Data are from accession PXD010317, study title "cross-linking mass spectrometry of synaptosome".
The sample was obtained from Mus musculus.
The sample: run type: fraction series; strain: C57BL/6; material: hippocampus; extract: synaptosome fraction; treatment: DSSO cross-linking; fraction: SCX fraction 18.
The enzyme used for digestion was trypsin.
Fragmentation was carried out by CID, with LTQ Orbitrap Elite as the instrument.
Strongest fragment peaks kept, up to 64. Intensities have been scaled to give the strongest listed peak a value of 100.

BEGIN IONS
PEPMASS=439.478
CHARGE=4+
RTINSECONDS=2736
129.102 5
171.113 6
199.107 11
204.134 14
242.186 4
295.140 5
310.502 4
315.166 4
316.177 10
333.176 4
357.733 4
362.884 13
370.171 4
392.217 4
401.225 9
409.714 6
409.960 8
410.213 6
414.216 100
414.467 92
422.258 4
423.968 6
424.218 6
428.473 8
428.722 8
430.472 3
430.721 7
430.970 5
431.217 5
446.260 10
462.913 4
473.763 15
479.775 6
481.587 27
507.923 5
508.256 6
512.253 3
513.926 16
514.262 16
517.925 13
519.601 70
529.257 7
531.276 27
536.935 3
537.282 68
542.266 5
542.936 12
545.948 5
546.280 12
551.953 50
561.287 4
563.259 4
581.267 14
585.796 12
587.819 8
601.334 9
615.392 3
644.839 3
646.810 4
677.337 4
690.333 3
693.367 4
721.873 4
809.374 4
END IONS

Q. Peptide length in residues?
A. Peptide length = 16 residues.

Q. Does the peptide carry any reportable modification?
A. No reportable modification.

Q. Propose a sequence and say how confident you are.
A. TPNGPNIDKKEDLEGK
How sure: 99%

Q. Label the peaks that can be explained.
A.
mz,ion
129.10,y1-H2O
171.11,a2
199.11,b2
204.13,y2
295.14,b3-H2O
315.17,y3-H2O
316.18,y8+++
333.18,y3
370.17,b4
392.22,y10+++
409.71,y7++
414.22,y15++++
414.47,y15++++ isotope
446.26,y4
473.76,y8++
481.59,y13+++
517.93,b14+++
519.60,y14+++
531.28,y9++
536.94,b15+++
551.95,y15+++
561.29,y5
563.26,b6-H2O
581.27,b6
587.82,y10++
644.84,y11++
646.81,b12-NH3++
690.33,y6
693.37,y12++
721.87,y13++
809.37,b8